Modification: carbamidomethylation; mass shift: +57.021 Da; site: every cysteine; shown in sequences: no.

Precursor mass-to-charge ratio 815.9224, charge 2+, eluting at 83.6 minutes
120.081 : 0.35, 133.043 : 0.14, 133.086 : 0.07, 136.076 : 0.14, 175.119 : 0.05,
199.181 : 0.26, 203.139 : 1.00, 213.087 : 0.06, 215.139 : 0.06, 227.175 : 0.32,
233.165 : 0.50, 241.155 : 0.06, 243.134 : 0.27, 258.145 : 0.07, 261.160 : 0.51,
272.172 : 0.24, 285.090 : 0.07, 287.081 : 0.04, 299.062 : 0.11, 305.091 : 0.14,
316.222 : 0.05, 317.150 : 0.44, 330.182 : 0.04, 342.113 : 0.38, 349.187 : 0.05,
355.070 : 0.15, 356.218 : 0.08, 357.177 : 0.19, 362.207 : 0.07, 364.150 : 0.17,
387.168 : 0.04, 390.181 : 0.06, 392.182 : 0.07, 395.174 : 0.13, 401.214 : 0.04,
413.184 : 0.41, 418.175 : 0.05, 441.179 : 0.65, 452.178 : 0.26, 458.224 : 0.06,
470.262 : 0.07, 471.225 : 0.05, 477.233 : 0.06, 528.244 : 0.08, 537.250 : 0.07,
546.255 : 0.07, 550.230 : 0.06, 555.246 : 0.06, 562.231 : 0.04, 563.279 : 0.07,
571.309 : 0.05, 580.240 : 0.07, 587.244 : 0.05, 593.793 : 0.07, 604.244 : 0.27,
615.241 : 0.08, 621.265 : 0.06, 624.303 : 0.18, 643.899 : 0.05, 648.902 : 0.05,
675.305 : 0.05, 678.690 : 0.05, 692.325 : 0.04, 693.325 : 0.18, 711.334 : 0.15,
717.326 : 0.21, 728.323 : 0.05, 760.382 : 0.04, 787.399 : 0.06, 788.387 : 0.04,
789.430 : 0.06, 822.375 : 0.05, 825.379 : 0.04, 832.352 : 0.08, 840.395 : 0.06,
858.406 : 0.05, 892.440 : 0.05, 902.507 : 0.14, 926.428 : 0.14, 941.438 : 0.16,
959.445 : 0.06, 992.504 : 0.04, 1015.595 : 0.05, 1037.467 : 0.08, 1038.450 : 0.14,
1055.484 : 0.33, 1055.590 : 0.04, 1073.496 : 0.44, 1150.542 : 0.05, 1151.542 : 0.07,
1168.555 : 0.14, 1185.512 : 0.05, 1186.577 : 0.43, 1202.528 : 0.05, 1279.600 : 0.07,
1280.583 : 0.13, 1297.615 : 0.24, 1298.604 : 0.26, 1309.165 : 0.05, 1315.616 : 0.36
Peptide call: IFTDFSFTNLELLA - 99%
Theoretical neutral mass: 1629.8290 Da
Intensity explained: 51%
Bonds covered: 11 of 13
From protein: Slr1900 protein (slr1900, P73328)
Position in protein: 234-247
Ions assigned:
120.081  imm(F)
199.181  internal-LL-28
203.139  y2
215.139  internal-LE-28
227.175  internal-LL
233.165  a2
243.134  internal-LE
261.160  b2
316.222  y3
356.218  internal-LEL
357.177  internal-NLE
362.207  b3
364.150  internal-FTD
458.224  internal-TNLE
470.262  internal-NLEL
477.233  b4
624.303  b5
693.325  b6-18
711.334  b6
840.395  b7-18
858.406  b7
902.507  y8-18
941.438  b8-18
959.445  b8
1055.484  b9-18
1073.496  b9
1168.555  b10-18
1186.577  b10
1297.615  b11-18
1298.604  b11-17
1315.616  b11

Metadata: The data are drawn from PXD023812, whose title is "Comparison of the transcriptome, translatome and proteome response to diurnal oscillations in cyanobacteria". Taxon: Synechocystis sp. PCC 6803 substr. GT-I. Conditions of this sample: strain: PCC 6803 substrain GT-I; material: cells; medium: BG-11; setting: turbidostat photobioreactor, artificial day-night light regime, 7% CO2. The peptides result from digestion with trypsin. The mass spectrometer used was Q Exactive HF, with HCD as the fragmentation method.